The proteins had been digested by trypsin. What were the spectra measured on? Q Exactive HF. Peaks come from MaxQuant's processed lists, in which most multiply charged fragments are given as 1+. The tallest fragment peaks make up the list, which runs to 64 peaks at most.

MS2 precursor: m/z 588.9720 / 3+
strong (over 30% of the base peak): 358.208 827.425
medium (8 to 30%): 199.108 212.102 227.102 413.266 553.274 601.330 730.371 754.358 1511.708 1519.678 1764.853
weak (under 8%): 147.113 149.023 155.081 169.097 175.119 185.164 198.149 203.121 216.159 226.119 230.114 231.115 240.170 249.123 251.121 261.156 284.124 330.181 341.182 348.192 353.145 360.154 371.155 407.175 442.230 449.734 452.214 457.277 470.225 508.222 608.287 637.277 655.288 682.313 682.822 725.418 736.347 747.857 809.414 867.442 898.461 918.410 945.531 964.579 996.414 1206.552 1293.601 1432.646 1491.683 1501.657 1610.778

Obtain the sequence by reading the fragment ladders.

Neutral mass 1763.894 Da (precursor m/z 588.9720, 3+).

Series: y; read from: C-terminus; start: water plus a proton (19.018):
y1 147.113: +128.095 = K
y2 261.156: +114.043 = N
y3 358.208: +97.052 = P
y4 457.277: +99.069 = V
y6 601.330: +144.053 = maybe G + S; order not shown
y7 730.371: +129.041 = E
y8 827.425: +97.054 = P
y9 898.461: +71.036 = A
Mass difference, last y ion to MH+: 866.44 = a stretch of undetermined residues

The b ladder begins at 1.007 (a proton) and is read from the N-terminus:
b? 407.175: +406.168 = a stretch of undetermined residues
b? 508.222: +101.047 = T
b? 655.288: +147.066 = F
b? 754.358: +99.070 = V
b? 867.442: +113.084 = L/I

Putting the steps together: <406.168>TFVLAPE<144.053>VPNK. This is not a full sequence. Read L as L or I.

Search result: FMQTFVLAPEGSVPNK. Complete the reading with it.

406.168 Da is FMQ, whose residues add up to 406.167.
144.053 Da is GS, whose residues add up to 144.053.
Whole peptide: calculated 1763.892 Da, measured 1763.894.

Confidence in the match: 99%
Fragment annotation: 827.425 is y8, 358.208 is y3, 601.330 is y6, 730.371 is y7, 754.358 is b6, 227.102 is internal PE, 212.102 is internal PN, 199.108 is internal PE-CO, 147.113 is y1, 470.225 is internal PEGSV, 284.124 is internal PEG, 251.121 is a2, 655.288 is b5, 249.123 is internal TF, 341.182 is y3-NH3, 407.175 is b3, 261.156 is y2, 371.155 is internal PEGS, 736.347 is b6-H2O, 637.277 is b5-H2O, 457.277 is y4, 508.222 is b4, 231.115 is internal TF-H2O, 348.192 is internal TFV, 809.414 is y15(2+), 898.461 is y9, 449.734 is y9(2+), 230.114 is internal QT, 867.442 is b7, 330.181 is internal TFV-H2O, 169.097 is internal AP